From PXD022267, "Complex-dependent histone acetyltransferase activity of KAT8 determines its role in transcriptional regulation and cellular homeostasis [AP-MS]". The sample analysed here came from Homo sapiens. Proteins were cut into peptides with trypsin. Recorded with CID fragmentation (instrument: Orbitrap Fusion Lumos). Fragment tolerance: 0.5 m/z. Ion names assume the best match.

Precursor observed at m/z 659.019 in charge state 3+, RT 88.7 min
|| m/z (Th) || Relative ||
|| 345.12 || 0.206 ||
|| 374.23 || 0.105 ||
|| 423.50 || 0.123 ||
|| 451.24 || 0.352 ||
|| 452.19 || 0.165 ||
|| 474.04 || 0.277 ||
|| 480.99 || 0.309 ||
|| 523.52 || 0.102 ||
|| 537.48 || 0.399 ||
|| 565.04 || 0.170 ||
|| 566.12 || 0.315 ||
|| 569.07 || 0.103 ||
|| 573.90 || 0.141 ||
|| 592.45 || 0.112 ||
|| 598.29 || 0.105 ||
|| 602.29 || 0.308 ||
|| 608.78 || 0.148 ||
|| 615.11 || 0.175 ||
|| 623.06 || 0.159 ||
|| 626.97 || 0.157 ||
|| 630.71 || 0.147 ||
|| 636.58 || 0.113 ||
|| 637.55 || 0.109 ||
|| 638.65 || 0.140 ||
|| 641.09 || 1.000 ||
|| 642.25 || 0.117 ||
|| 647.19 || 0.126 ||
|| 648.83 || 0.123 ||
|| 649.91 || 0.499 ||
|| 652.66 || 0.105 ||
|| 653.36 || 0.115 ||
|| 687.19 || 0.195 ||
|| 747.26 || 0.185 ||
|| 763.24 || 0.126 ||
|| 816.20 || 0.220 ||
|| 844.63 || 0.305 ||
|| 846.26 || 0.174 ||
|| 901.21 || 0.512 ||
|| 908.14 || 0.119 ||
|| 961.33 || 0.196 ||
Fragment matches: y3 +GLR = 345.12 | y4 +E = 474.04 | y5 +Q = 602.29 | y8++ +GEL = 451.24 | y10++ +DI = 565.04 | y11++ +V = 615.11 | b5 = 747.26 | b6 +V = 846.26 | b7 +D = 961.33 | b8++ +I = 537.48 | b9++ +G = 566.12 | b10++ +E = 630.71 | b11++ +L = 687.19 | b14++ +QEG = 844.63 | y8 or b15++ = 901.21
Candidate peptides: {"[TMTpro]-NGDGVVDIGELQEGLR": "99%"}
Chemical formula: C77[13C]7H140N22[15N]2O30 | Intensity explained: 46% | Backbone bonds with an ion: 10 of 15 | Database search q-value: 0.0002 | From protein: Mitochondrial adenyl nucleotide antiporter SLC25A24 (SLC25A24, Q6NUK1) | Residues: 34-49 | Observed mass: 1974.035 Da | Order not shown by the fragments: N1-V5, L15-R16